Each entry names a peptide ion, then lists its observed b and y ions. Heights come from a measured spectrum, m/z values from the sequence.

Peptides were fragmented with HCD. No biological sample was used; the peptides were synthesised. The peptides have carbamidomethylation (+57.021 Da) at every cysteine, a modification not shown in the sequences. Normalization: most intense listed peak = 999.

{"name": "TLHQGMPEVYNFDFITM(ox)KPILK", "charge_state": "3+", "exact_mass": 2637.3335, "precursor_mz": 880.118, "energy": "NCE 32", "data": [
  {"mz": 147.113, "rel": 239, "assignment": "y1"},
  {"mz": 187.144, "rel": 92, "assignment": "y3^2"},
  {"mz": 215.139, "rel": 67, "assignment": "b2"},
  {"mz": 260.197, "rel": 213, "assignment": "y2"},
  {"mz": 352.198, "rel": 334, "assignment": "b3"},
  {"mz": 373.281, "rel": 37, "assignment": "y3"},
  {"mz": 423.760, "rel": 41, "assignment": "y7^2"},
  {"mz": 447.711, "rel": 88, "assignment": "b8^2"},
  {"mz": 470.334, "rel": 567, "assignment": "y4"},
  {"mz": 480.257, "rel": 130, "assignment": "b4"},
  {"mz": 497.245, "rel": 60, "assignment": "b9^2"},
  {"mz": 537.278, "rel": 174, "assignment": "b5"},
  {"mz": 553.836, "rel": 59, "assignment": "y9^2"},
  {"mz": 578.776, "rel": 32, "assignment": "b10^2"},
  {"mz": 598.429, "rel": 196, "assignment": "y5"},
  {"mz": 635.798, "rel": 31, "assignment": "b11^2"},
  {"mz": 668.318, "rel": 999, "assignment": "b6"},
  {"mz": 741.905, "rel": 49, "assignment": "y12^2"},
  {"mz": 745.464, "rel": 112, "assignment": "y6"},
  {"mz": 766.846, "rel": 58, "assignment": "b13^2"},
  {"mz": 823.437, "rel": 57, "assignment": "y13^2"},
  {"mz": 846.512, "rel": 361, "assignment": "y7"},
  {"mz": 894.414, "rel": 336, "assignment": "b8"},
  {"mz": 959.596, "rel": 190, "assignment": "y8"},
  {"mz": 986.018, "rel": 91, "assignment": "y16^2"},
  {"mz": 993.482, "rel": 386, "assignment": "b9"},
  {"mz": 1080.049, "rel": 36, "assignment": "y18^2"},
  {"mz": 1106.664, "rel": 172, "assignment": "y9"},
  {"mz": 1156.546, "rel": 151, "assignment": "b10"},
  {"mz": 1221.691, "rel": 207, "assignment": "y10"},
  {"mz": 1270.589, "rel": 97, "assignment": "b11"},
  {"mz": 1368.760, "rel": 92, "assignment": "y11"},
  {"mz": 1482.802, "rel": 54, "assignment": "y12"},
  {"mz": 1532.684, "rel": 53, "assignment": "b13"},
  {"mz": 1645.866, "rel": 54, "assignment": "y13"}
]}

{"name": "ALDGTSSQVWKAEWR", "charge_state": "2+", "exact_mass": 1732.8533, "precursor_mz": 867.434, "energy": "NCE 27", "data": [
  {"mz": 175.119, "rel": 246, "assignment": "y1"},
  {"mz": 185.128, "rel": 68, "assignment": "b2"},
  {"mz": 361.198, "rel": 290, "assignment": "y2"},
  {"mz": 490.241, "rel": 144, "assignment": "y3"},
  {"mz": 561.278, "rel": 431, "assignment": "y4"},
  {"mz": 638.825, "rel": 163, "assignment": "y10^2"},
  {"mz": 689.349, "rel": 393, "assignment": "y11^2"},
  {"mz": 717.860, "rel": 999, "assignment": "y12^2"},
  {"mz": 760.347, "rel": 113, "assignment": "b8"},
  {"mz": 775.373, "rel": 697, "assignment": "y13^2"},
  {"mz": 859.416, "rel": 397, "assignment": "b9"},
  {"mz": 875.452, "rel": 634, "assignment": "y6"},
  {"mz": 974.521, "rel": 146, "assignment": "y7"},
  {"mz": 1102.579, "rel": 115, "assignment": "y8"},
  {"mz": 1189.611, "rel": 144, "assignment": "y9"},
  {"mz": 1276.643, "rel": 331, "assignment": "y10"}
]}

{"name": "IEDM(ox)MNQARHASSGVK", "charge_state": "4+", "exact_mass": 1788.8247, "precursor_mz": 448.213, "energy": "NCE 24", "data": [
  {"mz": 147.113, "rel": 64, "assignment": "y1"},
  {"mz": 243.134, "rel": 208, "assignment": "b2"},
  {"mz": 274.656, "rel": 7, "assignment": "y6^2"},
  {"mz": 303.203, "rel": 6, "assignment": "y3"},
  {"mz": 343.185, "rel": 6, "assignment": "y7^2"},
  {"mz": 347.525, "rel": 5, "assignment": "y10^3"},
  {"mz": 358.161, "rel": 23, "assignment": "b3"},
  {"mz": 385.539, "rel": 15, "assignment": "y11^3"},
  {"mz": 390.235, "rel": 26, "assignment": "y4"},
  {"mz": 414.850, "rel": 22, "assignment": "b10^3"},
  {"mz": 421.236, "rel": 29, "assignment": "y8^2"},
  {"mz": 429.219, "rel": 30, "assignment": "y12^3"},
  {"mz": 438.529, "rel": 8, "assignment": "b11^3"},
  {"mz": 456.754, "rel": 128, "assignment": "y9^2"},
  {"mz": 467.540, "rel": 6, "assignment": "b12^3"},
  {"mz": 477.267, "rel": 59, "assignment": "y5"},
  {"mz": 478.231, "rel": 106, "assignment": "y13^3"},
  {"mz": 505.196, "rel": 43, "assignment": "b4"},
  {"mz": 516.573, "rel": 999, "assignment": "y14^3"},
  {"mz": 520.783, "rel": 120, "assignment": "y10^2"},
  {"mz": 548.580, "rel": 46, "assignment": "b15^3"},
  {"mz": 559.587, "rel": 627, "assignment": "y15^3"},
  {"mz": 577.805, "rel": 230, "assignment": "y11^2"},
  {"mz": 621.771, "rel": 29, "assignment": "b10^2"},
  {"mz": 636.237, "rel": 8, "assignment": "b5"},
  {"mz": 643.325, "rel": 313, "assignment": "y12^2"},
  {"mz": 685.363, "rel": 23, "assignment": "y7"},
  {"mz": 716.843, "rel": 58, "assignment": "y13^2"},
  {"mz": 772.833, "rel": 33, "assignment": "b14^2"},
  {"mz": 774.356, "rel": 29, "assignment": "y14^2"}
]}

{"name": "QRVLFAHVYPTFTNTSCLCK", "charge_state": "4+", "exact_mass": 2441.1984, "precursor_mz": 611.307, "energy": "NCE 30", "data": [
  {"mz": 147.113, "rel": 442, "assignment": "y1"},
  {"mz": 307.143, "rel": 422, "assignment": "y2"},
  {"mz": 384.673, "rel": 77, "assignment": "y6^2"},
  {"mz": 420.228, "rel": 224, "assignment": "y3"},
  {"mz": 426.746, "rel": 640, "assignment": "b7^2"},
  {"mz": 438.244, "rel": 92, "assignment": "b11^3"},
  {"mz": 476.280, "rel": 805, "assignment": "b8^2"},
  {"mz": 520.949, "rel": 87, "assignment": "b13^3"},
  {"mz": 557.811, "rel": 999, "assignment": "b9^2"},
  {"mz": 558.963, "rel": 73, "assignment": "b14^3"},
  {"mz": 580.258, "rel": 480, "assignment": "y4"},
  {"mz": 592.646, "rel": 259, "assignment": "b15^3"},
  {"mz": 656.862, "rel": 686, "assignment": "b11^2"},
  {"mz": 667.290, "rel": 616, "assignment": "y5"},
  {"mz": 715.425, "rel": 287, "assignment": "b6"},
  {"mz": 730.396, "rel": 282, "assignment": "b12^2"},
  {"mz": 768.338, "rel": 464, "assignment": "y6"},
  {"mz": 780.920, "rel": 151, "assignment": "b13^2"},
  {"mz": 837.941, "rel": 194, "assignment": "b14^2"},
  {"mz": 882.381, "rel": 382, "assignment": "y7"},
  {"mz": 951.552, "rel": 232, "assignment": "b8"},
  {"mz": 983.428, "rel": 109, "assignment": "y8"},
  {"mz": 1114.616, "rel": 219, "assignment": "b9"}
]}

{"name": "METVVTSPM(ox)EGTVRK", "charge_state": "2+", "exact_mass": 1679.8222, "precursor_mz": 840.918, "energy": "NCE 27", "data": [
  {"mz": 261.090, "rel": 186, "assignment": "b2"},
  {"mz": 303.214, "rel": 36, "assignment": "y2"},
  {"mz": 362.138, "rel": 394, "assignment": "b3"},
  {"mz": 461.206, "rel": 271, "assignment": "b4"},
  {"mz": 560.275, "rel": 138, "assignment": "b5"},
  {"mz": 560.352, "rel": 56, "assignment": "y5"},
  {"mz": 561.285, "rel": 48, "assignment": "y10^2"},
  {"mz": 610.819, "rel": 270, "assignment": "y11^2"},
  {"mz": 660.353, "rel": 148, "assignment": "y12^2"},
  {"mz": 661.323, "rel": 43, "assignment": "b6"},
  {"mz": 710.877, "rel": 433, "assignment": "y13^2"},
  {"mz": 748.355, "rel": 38, "assignment": "b7"},
  {"mz": 775.398, "rel": 39, "assignment": "y14^2"},
  {"mz": 933.482, "rel": 567, "assignment": "y8"},
  {"mz": 1020.514, "rel": 421, "assignment": "y9"},
  {"mz": 1121.562, "rel": 999, "assignment": "y10"},
  {"mz": 1220.630, "rel": 429, "assignment": "y11"},
  {"mz": 1319.699, "rel": 46, "assignment": "y12"},
  {"mz": 1420.746, "rel": 43, "assignment": "y13"}
]}